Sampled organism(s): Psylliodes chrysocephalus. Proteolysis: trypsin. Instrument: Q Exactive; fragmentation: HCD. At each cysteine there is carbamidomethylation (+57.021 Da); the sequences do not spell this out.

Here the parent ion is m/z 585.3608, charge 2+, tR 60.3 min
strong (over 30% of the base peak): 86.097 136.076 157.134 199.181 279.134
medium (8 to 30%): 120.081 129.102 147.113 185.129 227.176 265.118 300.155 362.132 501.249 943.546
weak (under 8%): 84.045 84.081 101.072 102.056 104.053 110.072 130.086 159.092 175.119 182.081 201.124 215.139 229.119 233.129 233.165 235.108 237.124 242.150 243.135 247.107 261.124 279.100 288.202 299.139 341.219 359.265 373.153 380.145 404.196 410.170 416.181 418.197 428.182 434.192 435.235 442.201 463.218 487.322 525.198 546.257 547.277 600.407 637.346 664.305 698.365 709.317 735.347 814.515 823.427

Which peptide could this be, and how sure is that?
LIEDVIQIVK (prob. 99%)

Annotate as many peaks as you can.
147.11 is y1+ +K | 359.27 is y3+ +IV | 487.32 is y4+ +Q | 600.41 is y5+ +I | 943.55 is y8+ +EDV | 227.18 is b2+ +LI | 129.10 is y1-H2O+ | 130.09 is y1-NH3+ | 199.18 is a2+ | 341.22 is VIQ internal | 84.05 is Imm-E-H2O | 84.08 is Imm-K-NH3 | 86.10 is Imm-L/I | 101.07 is Imm-Q | 102.06 is Imm-E

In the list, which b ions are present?
b2.

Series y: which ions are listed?
y1, y3, y4, y5 and y8.